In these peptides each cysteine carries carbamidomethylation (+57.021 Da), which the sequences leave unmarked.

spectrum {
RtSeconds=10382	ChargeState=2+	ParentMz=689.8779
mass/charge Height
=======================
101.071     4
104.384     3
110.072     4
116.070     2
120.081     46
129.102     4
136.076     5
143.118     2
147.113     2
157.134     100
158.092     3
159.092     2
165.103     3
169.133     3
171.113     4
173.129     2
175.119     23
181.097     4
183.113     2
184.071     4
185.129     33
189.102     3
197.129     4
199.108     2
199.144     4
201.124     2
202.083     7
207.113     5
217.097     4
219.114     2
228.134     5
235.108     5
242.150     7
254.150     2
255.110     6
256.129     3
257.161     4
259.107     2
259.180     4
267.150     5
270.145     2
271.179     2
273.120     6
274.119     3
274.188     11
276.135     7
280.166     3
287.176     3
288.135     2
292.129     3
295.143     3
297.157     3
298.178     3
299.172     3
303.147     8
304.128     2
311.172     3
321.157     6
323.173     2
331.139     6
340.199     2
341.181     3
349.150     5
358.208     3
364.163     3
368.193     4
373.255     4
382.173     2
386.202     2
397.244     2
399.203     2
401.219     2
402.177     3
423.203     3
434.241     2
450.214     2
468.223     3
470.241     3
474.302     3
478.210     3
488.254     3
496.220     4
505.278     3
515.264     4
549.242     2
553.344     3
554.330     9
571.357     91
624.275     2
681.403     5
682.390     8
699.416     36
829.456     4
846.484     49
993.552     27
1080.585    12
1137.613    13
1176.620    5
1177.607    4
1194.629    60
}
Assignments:
157.134: a2
571.357: y5
1194.629: y11
846.484: y7
120.081: immonium F
699.416: y6
185.129: b2
993.552: y8
175.119: y1
1137.613: y10
1080.585: y9
274.188: y2
554.330: y5-NH3
682.390: y6-NH3
276.135: int. FQ
202.083: int. GGS
242.150: b3
267.150: int. FF-CO
681.403: y6-H2O
228.134: int. LGG
207.113: int. SF-CO
1176.620: y11-H2O
349.150: int. GGSF
235.108: int. SF
181.097: int. PT-H2O
184.071: int. GGS-H2O
829.456: y7-NH3
373.255: y3
101.071: immonium Q
1177.607: y11-NH3
171.113: int. LG
257.161: y2-NH3
368.193: b5-H2O
515.264: b6-H2O
217.097: int. SF-H2O
199.144: int. VV
474.302: y4
274.119: int. GSF-H2O
280.166: int. PTV-H2O
299.172: b4
423.203: int. FFQ
553.344: y5-H2O
292.129: int. GSF
358.208: a5
298.178: int. PTV
295.143: int. FF
158.092: y1-NH3
386.202: b5
183.113: int. TV-H2O
199.108: int. PT
143.118: int. LG-CO
397.244: int. PTVV
201.124: int. TV
271.179: a4
173.129: int. TV-CO
Likeliest peptide: ALGGSFFQPTVVR
Assignment confidence: 0.99
Modifications: none | Precursor error: +0.6 ppm | Matched intensity: 83% | Backbone bonds with an ion: 11 of 12 | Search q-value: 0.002 | Species: Bordetella bronchiseptica | Observed mass: 1377.741 Da

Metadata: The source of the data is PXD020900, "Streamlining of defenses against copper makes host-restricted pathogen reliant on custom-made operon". Sample: Bordetella bronchiseptica. Sample conditions: material: cells; medium: Stainer-Scholte medium. The proteins underwent trypsin digestion. Analysis was carried out on Q Exactive.